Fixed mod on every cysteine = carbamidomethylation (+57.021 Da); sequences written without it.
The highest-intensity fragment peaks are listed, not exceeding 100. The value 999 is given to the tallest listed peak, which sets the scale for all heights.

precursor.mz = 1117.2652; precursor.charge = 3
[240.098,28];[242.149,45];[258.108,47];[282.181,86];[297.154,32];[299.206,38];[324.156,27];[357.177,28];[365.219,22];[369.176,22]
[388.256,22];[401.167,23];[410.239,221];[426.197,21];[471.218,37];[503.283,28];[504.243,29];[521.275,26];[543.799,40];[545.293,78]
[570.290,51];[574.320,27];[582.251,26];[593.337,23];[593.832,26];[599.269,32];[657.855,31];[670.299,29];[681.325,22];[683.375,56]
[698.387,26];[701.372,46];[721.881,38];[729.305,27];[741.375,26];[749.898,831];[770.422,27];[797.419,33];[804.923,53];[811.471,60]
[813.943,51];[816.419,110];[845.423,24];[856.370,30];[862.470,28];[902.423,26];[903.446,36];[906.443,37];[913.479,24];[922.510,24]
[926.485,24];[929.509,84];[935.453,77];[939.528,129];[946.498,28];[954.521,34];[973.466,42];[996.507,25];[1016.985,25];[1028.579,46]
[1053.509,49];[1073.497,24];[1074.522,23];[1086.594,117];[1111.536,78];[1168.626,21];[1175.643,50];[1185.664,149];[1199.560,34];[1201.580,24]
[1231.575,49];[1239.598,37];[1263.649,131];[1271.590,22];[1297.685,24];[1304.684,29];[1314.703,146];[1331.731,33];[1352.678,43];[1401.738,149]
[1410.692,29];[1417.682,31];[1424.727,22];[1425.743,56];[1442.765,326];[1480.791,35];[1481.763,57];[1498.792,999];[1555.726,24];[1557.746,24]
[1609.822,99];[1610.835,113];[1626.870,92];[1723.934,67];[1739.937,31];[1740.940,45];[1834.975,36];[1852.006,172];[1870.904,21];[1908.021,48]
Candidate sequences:
1) KLVGDANLQFVEQPALQPPEFVINQADQLK [almost certain, 99%]
Modified residues: none; Elemental formula: C152H241N39O46; Precursor error: +0.6 ppm; Backbone bonds with an ion: 20 of 29; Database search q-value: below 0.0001; From protein: GTP-binding nuclear protein (RAN, D7G7A6); Protein positions: 164-193; Measured neutral mass: 3348.774 Da
Ions assigned:
mz,ion
1498.792,y13
749.898,y13++
1442.765,b13
410.239,internal QPAL
1852.006,b17
1185.664,b11
1401.738,y12
1314.703,b12
939.528,b9
1086.594,b10
1610.835,b15
816.419,y7
1609.822,y14-NH3
1626.870,y14
282.181,internal PAL
929.509,y8
1723.934,b16
811.471,b8
1481.763,b27++
683.375,internal PPEFVI
1425.743,b13-NH3
804.923,y14-H2O++
813.943,y14++
570.290,internal PPEFV
1175.643,y10
1908.021,y17
258.108,internal EQ
701.372,y12++
1028.579,y9
242.149,internal LQ
1740.940,y15 isotope
543.799,b10++
721.881,b13++
1834.975,b17-NH3
1480.791,y13-H2O
954.521,y17++
797.419,b15-NH3++
297.154,internal QPA
657.855,b12++
1739.937,y15
1304.684,y11
504.243,internal QFVE
862.470,b16++
357.177,internal VEQ
503.283,y4
240.098,internal EQ-H2O
324.156,internal PPE
574.320,y5
770.422,b14++
741.375,y13-NH3++
698.387,b7
1297.685,b12-NH3
922.510,b9-NH3
593.337,b11++
388.256,y3
1168.626,b11-NH3
426.197,internal EQPA

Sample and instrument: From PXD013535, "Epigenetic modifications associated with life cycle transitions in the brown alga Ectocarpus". The sample is from Ectocarpus siliculosus. Sample conditions: strain: Ec32; material: histones from isolated nuclei; extract: acid-extracted histones, SDS-PAGE gel band, protease digest. Digested with trypsin. The instrument in this experiment was Q Exactive HF-X; ions were fragmented by HCD.